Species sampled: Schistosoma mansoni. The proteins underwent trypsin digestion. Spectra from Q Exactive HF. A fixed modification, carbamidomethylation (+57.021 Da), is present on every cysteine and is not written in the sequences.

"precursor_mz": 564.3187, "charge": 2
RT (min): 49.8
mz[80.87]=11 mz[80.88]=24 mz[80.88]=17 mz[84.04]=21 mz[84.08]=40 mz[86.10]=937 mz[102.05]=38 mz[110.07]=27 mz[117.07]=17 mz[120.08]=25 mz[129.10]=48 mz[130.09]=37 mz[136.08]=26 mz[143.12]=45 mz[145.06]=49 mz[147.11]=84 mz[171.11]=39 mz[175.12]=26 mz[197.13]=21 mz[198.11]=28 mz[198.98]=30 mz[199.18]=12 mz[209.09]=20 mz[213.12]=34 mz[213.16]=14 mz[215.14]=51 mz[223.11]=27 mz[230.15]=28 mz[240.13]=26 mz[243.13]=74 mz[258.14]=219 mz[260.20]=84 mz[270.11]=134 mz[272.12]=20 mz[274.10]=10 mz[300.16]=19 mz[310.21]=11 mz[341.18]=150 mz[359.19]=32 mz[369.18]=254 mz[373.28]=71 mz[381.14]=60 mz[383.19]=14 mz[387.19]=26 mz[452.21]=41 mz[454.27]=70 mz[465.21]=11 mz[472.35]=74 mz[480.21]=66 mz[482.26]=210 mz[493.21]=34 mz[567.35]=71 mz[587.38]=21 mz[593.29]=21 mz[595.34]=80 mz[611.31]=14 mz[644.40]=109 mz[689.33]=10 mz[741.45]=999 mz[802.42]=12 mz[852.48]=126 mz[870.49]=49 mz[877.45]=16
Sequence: SGLEPGDVILK
Posterior probability: 99%
Runners-up: none in contention
Chemical formula: C50H86N12O17
Monoisotopic mass: 1126.6234 Da
Matched intensity: 81%
Backbone bonds with an ion: 9 of 10
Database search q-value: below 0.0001
Order not fixed by the main ion series: S1-G2
Fragment annotation: {"imm(E-H2O)": 84.04, "imm(K-NH3)": 84.08, "imm(L/I)": 86.10, "imm(E)": 102.05, "a2": 117.07, "y1-H2O": 129.10, "y1-NH3": 130.09, "internal GL-CO": 143.12, "b2": 145.06, "y1": 147.11, "internal GL": 171.11, "internal VI": 213.16, "internal LE-CO": 215.14, "a3": 230.15, "b3-H2O": 240.13, "internal LE": 243.13, "b3": 258.14, "y2": 260.20, "internal PGD": 270.11, "internal GDV": 272.12, "internal GLE": 300.16, "a4": 359.19, "b4-H2O": 369.18, "y3": 373.28, "b4": 387.19, "y4": 472.35, "internal PGDVI": 482.26, "y5": 587.38, "internal PGDVIL": 595.34, "y6": 644.40, "y7": 741.45, "y8-H2O": 852.48, "y8": 870.49}